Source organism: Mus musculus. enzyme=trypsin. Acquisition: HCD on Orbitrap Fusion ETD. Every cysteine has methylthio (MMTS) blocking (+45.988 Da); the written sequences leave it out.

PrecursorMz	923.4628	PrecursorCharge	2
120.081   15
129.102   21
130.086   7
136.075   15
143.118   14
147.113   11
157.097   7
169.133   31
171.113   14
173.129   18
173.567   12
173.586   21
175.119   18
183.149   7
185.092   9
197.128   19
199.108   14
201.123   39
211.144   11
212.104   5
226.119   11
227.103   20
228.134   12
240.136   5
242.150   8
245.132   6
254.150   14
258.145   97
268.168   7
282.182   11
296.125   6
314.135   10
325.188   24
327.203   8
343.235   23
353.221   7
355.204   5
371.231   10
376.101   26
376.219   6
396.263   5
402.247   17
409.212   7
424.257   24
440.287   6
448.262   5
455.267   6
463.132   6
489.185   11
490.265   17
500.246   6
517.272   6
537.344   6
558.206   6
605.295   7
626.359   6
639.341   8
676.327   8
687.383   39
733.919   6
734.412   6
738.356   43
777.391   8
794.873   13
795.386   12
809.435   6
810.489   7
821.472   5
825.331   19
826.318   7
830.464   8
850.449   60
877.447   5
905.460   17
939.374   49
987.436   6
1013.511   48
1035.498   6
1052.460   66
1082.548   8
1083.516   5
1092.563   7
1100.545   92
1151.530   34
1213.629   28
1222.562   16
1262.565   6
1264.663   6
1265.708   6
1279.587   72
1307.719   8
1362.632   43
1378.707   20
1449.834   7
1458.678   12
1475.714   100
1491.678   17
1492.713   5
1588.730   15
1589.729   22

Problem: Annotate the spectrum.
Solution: y1 +K = 147.11 | y4 +TGA = 376.22 | y5 +N = 490.27 | y6 +D = 605.30 | y7 +A = 676.33 | y8 +C = 825.33 | y9 +N = 939.37 | y10 +I = 1052.46 | y11 +V = 1151.53 | y12 +A = 1222.56 | y13 +G = 1279.59 | y15 +PV = 1475.71 | y15(2+) = 738.36 | b2 +SL = 201.12 | b3 +G = 258.15 | b4 +L = 371.23 | y1-H2O = 129.10 | y1-NH3 = 130.09 | y13-NH3 = 1262.57 | y15-NH3 = 1458.68 | b3-H2O = 240.14 | b4-H2O = 353.22 | a2 = 173.13 | a4 = 343.24 | VGA internal = 228.13 | PVG internal = 254.15 | GLP internal = 268.17 | PVGA internal = 325.19 | VIN internal = 327.20 | PVGAV internal = 424.26 | PVGAVI internal = 537.34

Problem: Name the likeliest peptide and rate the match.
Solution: SLGLPVGAVINCADNTGAK (99%)

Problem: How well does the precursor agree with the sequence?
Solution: Computed m/z 923.4635, giving -0.8 ppm error.